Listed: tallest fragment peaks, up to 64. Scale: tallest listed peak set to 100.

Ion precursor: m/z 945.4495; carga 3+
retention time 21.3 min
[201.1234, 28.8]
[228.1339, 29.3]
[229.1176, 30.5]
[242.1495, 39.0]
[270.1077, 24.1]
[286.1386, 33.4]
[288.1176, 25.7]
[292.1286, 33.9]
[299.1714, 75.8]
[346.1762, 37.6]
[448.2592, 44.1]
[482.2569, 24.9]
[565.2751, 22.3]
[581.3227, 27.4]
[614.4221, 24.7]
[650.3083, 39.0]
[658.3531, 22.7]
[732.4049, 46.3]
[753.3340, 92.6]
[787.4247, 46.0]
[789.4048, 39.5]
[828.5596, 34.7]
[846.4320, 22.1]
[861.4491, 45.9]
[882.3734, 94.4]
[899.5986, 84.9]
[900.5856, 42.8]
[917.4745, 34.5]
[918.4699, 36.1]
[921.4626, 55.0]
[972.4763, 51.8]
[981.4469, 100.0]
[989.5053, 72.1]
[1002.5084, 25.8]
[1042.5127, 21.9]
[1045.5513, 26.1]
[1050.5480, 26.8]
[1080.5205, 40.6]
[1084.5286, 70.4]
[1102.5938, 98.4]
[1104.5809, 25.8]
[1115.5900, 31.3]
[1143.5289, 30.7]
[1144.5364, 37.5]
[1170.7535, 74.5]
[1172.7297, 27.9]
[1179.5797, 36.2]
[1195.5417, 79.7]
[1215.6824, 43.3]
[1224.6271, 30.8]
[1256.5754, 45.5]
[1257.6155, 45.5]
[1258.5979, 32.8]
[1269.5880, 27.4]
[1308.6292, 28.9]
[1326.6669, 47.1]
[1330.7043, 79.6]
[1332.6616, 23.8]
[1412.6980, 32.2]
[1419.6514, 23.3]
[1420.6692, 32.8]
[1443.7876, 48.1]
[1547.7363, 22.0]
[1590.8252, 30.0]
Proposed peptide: EGVITVEEGQGLANELDVVEGMQFDR
Estimated confidence: very likely
Monoisotopic mass: 2833.3440 Da | Bond coverage: 9 of 25 | Order taken from the database: E1-V3, I4-Q10, G11-E15, G21-M22, Q23-R26
Interpreted peaks:
[201.1234, 28.8] ?
[228.1339, 29.3] ?
[229.1176, 30.5] ?
[242.1495, 39.0] internal GLA
[270.1077, 24.1] ?
[286.1386, 33.4] b3
[288.1176, 25.7] ?
[292.1286, 33.9] ?
[299.1714, 75.8] internal QGL
[346.1762, 37.6] ?
[448.2592, 44.1] ?
[482.2569, 24.9] b5-18
[565.2751, 22.3] y4
[581.3227, 27.4] b6-18
[614.4221, 24.7] ?
[650.3083, 39.0] ?
[658.3531, 22.7] ?
[732.4049, 46.3] ?
[753.3340, 92.6] y6
[787.4247, 46.0] ?
[789.4048, 39.5] ?
[828.5596, 34.7] ?
[846.4320, 22.1] ?
[861.4491, 45.9] ?
[882.3734, 94.4] y7
[899.5986, 84.9] ?
[900.5856, 42.8] ?
[917.4745, 34.5] ?
[918.4699, 36.1] ?
[921.4626, 55.0] ?
[972.4763, 51.8] ?
[981.4469, 100.0] y8
[989.5053, 72.1] ?
[1002.5084, 25.8] ?
[1042.5127, 21.9] b10
[1045.5513, 26.1] ?
[1050.5480, 26.8] ?
[1080.5205, 40.6] y9
[1084.5286, 70.4] ?
[1102.5938, 98.4] ?
[1104.5809, 25.8] ?
[1115.5900, 31.3] ?
[1143.5289, 30.7] ?
[1144.5364, 37.5] ?
[1170.7535, 74.5] ?
[1172.7297, 27.9] ?
[1179.5797, 36.2] ?
[1195.5417, 79.7] y10
[1215.6824, 43.3] ?
[1224.6271, 30.8] ?
[1256.5754, 45.5] ?
[1257.6155, 45.5] ?
[1258.5979, 32.8] ?
[1269.5880, 27.4] ?
[1308.6292, 28.9] y11
[1326.6669, 47.1] ?
[1330.7043, 79.6] ?
[1332.6616, 23.8] ?
[1412.6980, 32.2] ?
[1419.6514, 23.3] y12-18
[1420.6692, 32.8] y12-17
[1443.7876, 48.1] ?
[1547.7363, 22.0] ?
[1590.8252, 30.0] ?

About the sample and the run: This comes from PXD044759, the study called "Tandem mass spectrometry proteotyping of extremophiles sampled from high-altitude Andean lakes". Recorded for this sample: organism: unclassified Chromatiaceae bacterium; strain: isolate SS13; material: cells. Proteolytic enzyme: trypsin. Spectrometer: Q Exactive HF.